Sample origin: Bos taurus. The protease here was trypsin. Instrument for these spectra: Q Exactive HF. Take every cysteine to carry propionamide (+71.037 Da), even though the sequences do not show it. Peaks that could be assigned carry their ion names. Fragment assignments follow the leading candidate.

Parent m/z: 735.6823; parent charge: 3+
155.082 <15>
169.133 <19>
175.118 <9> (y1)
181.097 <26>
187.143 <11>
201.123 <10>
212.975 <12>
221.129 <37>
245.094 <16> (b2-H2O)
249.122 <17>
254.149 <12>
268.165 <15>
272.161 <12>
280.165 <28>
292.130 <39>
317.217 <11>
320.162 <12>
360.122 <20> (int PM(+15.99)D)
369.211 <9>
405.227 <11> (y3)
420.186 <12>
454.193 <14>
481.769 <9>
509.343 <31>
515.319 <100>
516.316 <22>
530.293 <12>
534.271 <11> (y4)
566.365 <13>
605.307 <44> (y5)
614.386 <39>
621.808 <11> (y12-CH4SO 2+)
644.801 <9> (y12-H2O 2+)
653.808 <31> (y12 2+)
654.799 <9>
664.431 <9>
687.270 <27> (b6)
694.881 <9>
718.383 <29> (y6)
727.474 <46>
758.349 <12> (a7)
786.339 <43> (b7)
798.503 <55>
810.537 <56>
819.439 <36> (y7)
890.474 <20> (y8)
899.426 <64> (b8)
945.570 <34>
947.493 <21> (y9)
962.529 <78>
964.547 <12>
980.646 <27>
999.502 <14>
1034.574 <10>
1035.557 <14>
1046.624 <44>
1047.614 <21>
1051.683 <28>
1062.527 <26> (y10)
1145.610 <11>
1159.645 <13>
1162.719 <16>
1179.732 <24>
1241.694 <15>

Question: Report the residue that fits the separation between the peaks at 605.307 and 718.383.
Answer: A gap of 113.076 fits leucine or isoleucine (L/I), residue mass 113.084.

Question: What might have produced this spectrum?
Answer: DFTDHAVLPM(+15.99)DGATLAEVMR
Match confidence: 99%
Apparently also in the isolation window: YQQAGLPLIVLAGK (2+, m/z 735.94): b2 = 292.130, b3 = 420.186, y8 = 810.537, y10 = 980.646, y11 = 1051.683